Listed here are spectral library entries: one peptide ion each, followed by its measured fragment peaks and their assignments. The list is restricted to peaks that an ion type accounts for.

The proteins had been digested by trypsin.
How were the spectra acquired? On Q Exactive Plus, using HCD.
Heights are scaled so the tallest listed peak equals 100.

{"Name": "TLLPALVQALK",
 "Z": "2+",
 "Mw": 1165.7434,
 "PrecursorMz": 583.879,
 "Mz": [129.102, 130.086, 147.113, 187.144, 197.128, 215.139, 260.195, 282.180, 381.249, 580.347, 671.441, 742.481, 839.533],
 "intensity": [36, 18, 18, 100, 7, 71, 6, 13, 6, 6, 5, 5, 12],
 "ion": ["y1-H2O", "y1-NH3", "y1", "a2", "b2-H2O", "b2", "y2", "internal LPA", "internal PALV", "internal PALVQA", "y6", "y7", "y8"]}
Confidence in the match: confident